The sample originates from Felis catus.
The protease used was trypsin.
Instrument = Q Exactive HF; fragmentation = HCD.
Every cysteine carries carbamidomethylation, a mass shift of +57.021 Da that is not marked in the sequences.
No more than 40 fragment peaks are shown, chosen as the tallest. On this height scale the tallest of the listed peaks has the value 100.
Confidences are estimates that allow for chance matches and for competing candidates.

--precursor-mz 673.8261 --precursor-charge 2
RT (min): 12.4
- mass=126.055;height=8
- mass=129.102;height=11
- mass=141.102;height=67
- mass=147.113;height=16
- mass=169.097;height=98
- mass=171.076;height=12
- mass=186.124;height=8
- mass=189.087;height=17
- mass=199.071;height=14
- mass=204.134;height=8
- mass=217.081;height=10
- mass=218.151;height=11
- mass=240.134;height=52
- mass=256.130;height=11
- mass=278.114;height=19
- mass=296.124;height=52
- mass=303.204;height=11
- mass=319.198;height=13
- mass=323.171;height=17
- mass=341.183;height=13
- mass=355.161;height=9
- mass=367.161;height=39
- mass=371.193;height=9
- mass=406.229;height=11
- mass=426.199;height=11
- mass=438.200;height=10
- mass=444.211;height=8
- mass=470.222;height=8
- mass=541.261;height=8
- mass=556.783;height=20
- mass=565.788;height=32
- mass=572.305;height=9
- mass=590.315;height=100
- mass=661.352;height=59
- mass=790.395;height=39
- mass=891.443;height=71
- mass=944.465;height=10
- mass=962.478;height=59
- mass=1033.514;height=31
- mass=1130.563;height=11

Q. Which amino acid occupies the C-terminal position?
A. K (lysine).

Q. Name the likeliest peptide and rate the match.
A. ESPAATEAPSSTAK (very high)

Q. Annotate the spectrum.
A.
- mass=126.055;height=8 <n/a>
- mass=129.102;height=11 <y1-H2O>
- mass=141.102;height=67 <PA-CO internal>
- mass=147.113;height=16 <y1>
- mass=169.097;height=98 <PA internal>
- mass=171.076;height=12 <n/a>
- mass=186.124;height=8 <n/a>
- mass=189.087;height=17 <a2>
- mass=199.071;height=14 <b2-H2O>
- mass=204.134;height=8 <n/a>
- mass=217.081;height=10 <b2>
- mass=218.151;height=11 <y2>
- mass=240.134;height=52 <PAA internal>
- mass=256.130;height=11 <SPA internal>
- mass=278.114;height=19 <n/a>
- mass=296.124;height=52 <b3-H2O>
- mass=303.204;height=11 <n/a>
- mass=319.198;height=13 <y3>
- mass=323.171;height=17 <n/a>
- mass=341.183;height=13 <PAAT internal>
- mass=355.161;height=9 <n/a>
- mass=367.161;height=39 <b4-H2O>
- mass=371.193;height=9 <n/a>
- mass=406.229;height=11 <y4>
- mass=426.199;height=11 <n/a>
- mass=438.200;height=10 <b5-H2O>
- mass=444.211;height=8 <PSSTA internal>
- mass=470.222;height=8 <PAATE internal>
- mass=541.261;height=8 <PAATEA internal>
- mass=556.783;height=20 <y12-H2O²⁺>
- mass=565.788;height=32 <y12²⁺>
- mass=572.305;height=9 <y6-H2O>
- mass=590.315;height=100 <y6>
- mass=661.352;height=59 <y7>
- mass=790.395;height=39 <y8>
- mass=891.443;height=71 <y9>
- mass=944.465;height=10 <y10-H2O>
- mass=962.478;height=59 <y10>
- mass=1033.514;height=31 <y11>
- mass=1130.563;height=11 <y12>

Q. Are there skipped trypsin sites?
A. Missed sites: 0.

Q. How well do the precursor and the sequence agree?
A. The error is +1.1 ppm, given a calculated m/z of 673.8253.